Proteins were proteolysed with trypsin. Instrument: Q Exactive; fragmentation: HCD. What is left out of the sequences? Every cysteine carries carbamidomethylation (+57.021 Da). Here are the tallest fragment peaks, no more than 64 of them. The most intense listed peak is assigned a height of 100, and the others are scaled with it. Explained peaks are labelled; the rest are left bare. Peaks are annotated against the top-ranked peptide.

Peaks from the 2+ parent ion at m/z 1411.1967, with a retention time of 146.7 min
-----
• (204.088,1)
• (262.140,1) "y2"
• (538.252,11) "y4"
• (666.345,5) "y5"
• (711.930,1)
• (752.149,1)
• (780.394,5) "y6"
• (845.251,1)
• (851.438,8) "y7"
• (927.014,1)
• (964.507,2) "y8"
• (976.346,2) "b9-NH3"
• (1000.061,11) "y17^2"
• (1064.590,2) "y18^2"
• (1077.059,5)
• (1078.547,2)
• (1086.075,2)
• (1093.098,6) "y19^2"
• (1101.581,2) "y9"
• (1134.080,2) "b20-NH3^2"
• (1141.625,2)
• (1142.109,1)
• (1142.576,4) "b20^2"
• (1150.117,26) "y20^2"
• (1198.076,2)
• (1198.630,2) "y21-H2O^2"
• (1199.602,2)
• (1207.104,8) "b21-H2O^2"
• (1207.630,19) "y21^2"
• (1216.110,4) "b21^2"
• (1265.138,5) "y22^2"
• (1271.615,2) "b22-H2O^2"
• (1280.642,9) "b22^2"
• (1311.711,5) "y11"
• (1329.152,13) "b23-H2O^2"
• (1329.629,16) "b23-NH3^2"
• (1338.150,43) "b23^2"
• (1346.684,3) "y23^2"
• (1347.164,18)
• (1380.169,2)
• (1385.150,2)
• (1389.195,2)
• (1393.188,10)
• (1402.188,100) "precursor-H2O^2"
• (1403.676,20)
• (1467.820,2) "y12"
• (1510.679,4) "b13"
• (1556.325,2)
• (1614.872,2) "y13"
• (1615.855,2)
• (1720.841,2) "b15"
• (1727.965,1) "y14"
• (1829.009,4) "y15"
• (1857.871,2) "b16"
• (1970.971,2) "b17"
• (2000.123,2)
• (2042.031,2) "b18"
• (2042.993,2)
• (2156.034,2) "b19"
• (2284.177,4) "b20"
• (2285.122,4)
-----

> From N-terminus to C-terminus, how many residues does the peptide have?
24 amino acid residues.

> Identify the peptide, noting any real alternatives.
EYDDNGEGITIFRPLHLANKFEDK 99%

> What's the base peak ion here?
Peak at m/z 1402.188, assigned precursor-H2O^2: the whole peptide after loss of water.

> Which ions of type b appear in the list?
b13, b15, b16, b17, b18, b19, b20, b21, b22 and b23.